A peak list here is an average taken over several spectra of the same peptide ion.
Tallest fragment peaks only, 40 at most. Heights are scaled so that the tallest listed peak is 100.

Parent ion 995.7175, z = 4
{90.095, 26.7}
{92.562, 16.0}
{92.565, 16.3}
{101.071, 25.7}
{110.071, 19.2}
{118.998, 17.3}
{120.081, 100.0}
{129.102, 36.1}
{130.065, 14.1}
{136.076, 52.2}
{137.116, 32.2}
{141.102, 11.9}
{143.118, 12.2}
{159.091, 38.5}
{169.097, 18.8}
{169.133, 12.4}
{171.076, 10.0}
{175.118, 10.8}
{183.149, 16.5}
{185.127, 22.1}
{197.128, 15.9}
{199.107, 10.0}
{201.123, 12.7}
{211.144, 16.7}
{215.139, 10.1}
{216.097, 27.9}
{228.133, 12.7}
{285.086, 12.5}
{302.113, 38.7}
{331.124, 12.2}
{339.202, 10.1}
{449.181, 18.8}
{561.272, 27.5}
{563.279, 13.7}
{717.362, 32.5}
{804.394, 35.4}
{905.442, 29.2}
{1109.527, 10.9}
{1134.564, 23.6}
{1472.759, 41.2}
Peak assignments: y(1) +R 175.118; y(5) 561.272; y(7) +GV 717.362; y(8) +S 804.394; y(9) +T 905.442; y(11) +GF 1109.527; b(2) +NT 216.097; b(3) +D 331.124; Imm-Q 101.071; Imm-F 120.081; Imm-Y 136.076
Candidate sequences: {"NTDFFGLVDGLNFAVQYQGKN(+0.98)GNPSGEGFTSGVTNNGR": "40%", "NTDFFGLVDGLN(+0.98)FAVQYQGKNGNPSGEGFTSGVTNNGR": "10%", "NTDFFGLVDGLNFAVQYQGKNGN(+0.98)PSGEGFTSGVTNNGR": "10%", "none of these": "40%"}
The site of the modification is ambiguous.

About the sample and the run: The sample is from Escherichia coli. Ion dissociation was performed by HCD.